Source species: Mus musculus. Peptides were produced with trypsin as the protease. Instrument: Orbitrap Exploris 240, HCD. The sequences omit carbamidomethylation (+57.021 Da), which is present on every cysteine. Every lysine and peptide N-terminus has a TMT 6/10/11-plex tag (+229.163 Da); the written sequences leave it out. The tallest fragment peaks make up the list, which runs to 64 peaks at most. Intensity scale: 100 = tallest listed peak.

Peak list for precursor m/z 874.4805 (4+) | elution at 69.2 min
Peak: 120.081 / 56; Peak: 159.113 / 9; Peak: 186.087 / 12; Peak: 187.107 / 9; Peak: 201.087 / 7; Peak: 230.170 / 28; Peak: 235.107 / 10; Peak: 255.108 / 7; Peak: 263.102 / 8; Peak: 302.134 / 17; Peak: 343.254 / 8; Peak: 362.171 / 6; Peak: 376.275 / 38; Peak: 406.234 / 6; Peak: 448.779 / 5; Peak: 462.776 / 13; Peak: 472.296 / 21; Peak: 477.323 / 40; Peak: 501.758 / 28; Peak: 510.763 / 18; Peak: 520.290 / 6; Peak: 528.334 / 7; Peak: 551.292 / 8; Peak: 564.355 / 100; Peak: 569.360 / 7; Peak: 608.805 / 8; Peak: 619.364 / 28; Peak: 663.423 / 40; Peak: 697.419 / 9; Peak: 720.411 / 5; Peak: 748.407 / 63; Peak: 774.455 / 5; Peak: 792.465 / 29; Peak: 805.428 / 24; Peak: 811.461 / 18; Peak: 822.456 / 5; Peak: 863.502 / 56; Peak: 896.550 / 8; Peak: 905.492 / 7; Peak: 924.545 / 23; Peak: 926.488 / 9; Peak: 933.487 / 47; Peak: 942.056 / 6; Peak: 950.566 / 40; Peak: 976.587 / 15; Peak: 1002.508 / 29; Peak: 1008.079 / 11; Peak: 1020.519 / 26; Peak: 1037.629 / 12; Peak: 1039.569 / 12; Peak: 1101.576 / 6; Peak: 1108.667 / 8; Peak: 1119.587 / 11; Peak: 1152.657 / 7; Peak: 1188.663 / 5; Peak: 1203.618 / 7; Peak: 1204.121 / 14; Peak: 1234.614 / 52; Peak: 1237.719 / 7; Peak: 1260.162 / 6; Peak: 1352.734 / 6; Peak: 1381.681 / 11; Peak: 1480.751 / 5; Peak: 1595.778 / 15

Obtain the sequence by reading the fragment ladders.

At charge 4+, a precursor m/z of 874.4805 gives a neutral mass of 3493.893 Da.

y ladder from the C-terminus, baseline water + proton = 19.018:
y1 376.275: +357.257 = K(+229.16)
y2 477.323: +101.048 = T
y3 564.355: +87.032 = S
y4 663.423: +99.068 = V
y5 792.465: +129.042 = E
y6 863.502: +71.037 = A
y7 976.587: +113.085 = L/I
Interval from the last y ion to the full peptide (MH+): 2518.31 = residues not identified by this step

b series read N-terminus first; origin at a proton (1.007):
b1 343.254: +342.247 = L/I with the terminal +229.16
b2 472.296: +129.042 = E
b3 619.364: +147.068 = F
b4 748.407: +129.043 = E
b5 805.428: +57.021 = G
b6 933.487: +128.059 = Q
b7 1020.519: +87.032 = S
b8 1119.587: +99.068 = V
b9 1234.614: +115.027 = D
b10 1381.681: +147.067 = F
b11 1480.751: +99.070 = V
b12 1595.778: +115.027 = D

Between the cleavages of b 1595.778 and y 976.587, by the precursor mass: 923.54 = residues not identified by this step

These singly charged ions give only part of the sequence: LEFEGQSVDFVD(923.54 Da)LAEVSTK. Leu and Ile weigh the same, so both are written L.

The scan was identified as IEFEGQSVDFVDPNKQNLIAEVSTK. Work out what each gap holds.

- PNK[TMT6plex]QNL: calculated 923.539, observed 923.54
The peptide's calculated mass is 3493.891 Da.

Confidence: very high
Marked peaks: 564.355 is y3 | 748.407 is b4 | 863.502 is y6 | 120.081 is immonium F | 1234.614 is b9 | 933.487 is b6 | 663.423 is y4 | 477.323 is y2 | 950.566 is y13^2 | 376.275 is y1 | 1002.508 is b7-H2O | 792.465 is y5 | 230.170 is whole tag | 619.364 is b3 | 1020.519 is b7 | 805.428 is b5 | 924.545 is internal-PNKQNL | 472.296 is b2 | 811.461 is internal-PNKQN | 302.134 is internal-SVD | 1595.778 is b12 | 976.587 is y7 | 1204.121 is b17^2 isotope | 186.087 is internal-GQ | 1381.681 is b10 | 1119.587 is b8 | 1008.079 is y14^2 | 235.107 is internal-DF-CO | 187.107 is internal-SV | 159.113 is internal-SV-CO | 697.419 is internal-PNKQ | 263.102 is internal-DF | 343.254 is b1 | 905.492 is a6 | 201.087 is internal-AE | 569.360 is internal-PNK | 1203.618 is b17^2 | 362.171 is internal-VDF | 1101.576 is b8-H2O | 942.056 is y13-NH3^2 | 1260.162 is b18^2 | 1480.751 is b11 | 720.411 is a4 | 1188.663 is y17^2 | 774.455 is y5-H2O